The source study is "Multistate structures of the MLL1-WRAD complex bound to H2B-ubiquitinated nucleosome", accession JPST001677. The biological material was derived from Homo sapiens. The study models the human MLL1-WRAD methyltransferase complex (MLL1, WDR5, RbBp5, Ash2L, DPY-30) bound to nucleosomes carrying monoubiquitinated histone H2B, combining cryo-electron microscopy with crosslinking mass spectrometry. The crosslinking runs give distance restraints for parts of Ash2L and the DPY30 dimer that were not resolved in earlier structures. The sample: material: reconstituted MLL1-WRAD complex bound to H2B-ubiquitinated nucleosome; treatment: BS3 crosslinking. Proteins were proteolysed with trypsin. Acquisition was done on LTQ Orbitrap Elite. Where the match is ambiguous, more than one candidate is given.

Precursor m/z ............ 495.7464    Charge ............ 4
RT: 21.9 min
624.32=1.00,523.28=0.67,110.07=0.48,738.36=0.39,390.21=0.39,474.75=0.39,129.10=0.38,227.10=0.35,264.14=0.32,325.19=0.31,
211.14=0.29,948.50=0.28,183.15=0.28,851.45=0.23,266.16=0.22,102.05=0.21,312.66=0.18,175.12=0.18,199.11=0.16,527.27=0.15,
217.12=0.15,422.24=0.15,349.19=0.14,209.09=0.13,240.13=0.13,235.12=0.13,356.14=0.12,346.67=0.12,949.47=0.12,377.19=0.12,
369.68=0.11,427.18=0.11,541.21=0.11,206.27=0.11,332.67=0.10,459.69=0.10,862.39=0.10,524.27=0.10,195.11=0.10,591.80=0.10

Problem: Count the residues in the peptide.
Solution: Residues: 18.

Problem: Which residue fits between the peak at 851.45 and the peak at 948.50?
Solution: Observed 97.05, residue mass 97.05, matched to proline (P).

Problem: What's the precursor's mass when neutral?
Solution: Evaluating 4 × (m/z − 1.00728) gives 1978.956 Da.

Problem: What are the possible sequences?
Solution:
#1 HKPEEANEPPLNPHGSAR (prob. 99%)

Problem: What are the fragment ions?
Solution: 624.32 [y6], 523.28 [y10^2], 110.07 [Imm-H], 738.36 [y7], 390.21 [y4], 474.75 [y9^2], 227.10 [internal PE], 264.14 [y5^2], 325.19 [internal PLN], 211.14 [internal PL], 948.50 [y9], 183.15 [internal PL-CO], 851.45 [y8], 266.16 [b2], 102.05 [Imm-E], 312.66 [y6^2], 175.12 [y1], 199.11 [internal PE-CO], 527.27 [y5], 422.24 [internal PPLN], 349.19 [y10^3], 209.09 [internal PE-H2O], 235.12 [internal PH], 356.14 [internal PEE], 346.67 [b6^2], 369.68 [y7^2], 195.11 [internal PP]

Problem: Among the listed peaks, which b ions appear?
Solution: b2 and b6.

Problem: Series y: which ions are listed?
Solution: y1, y4, y5, y6, y7, y8, y9 and y10.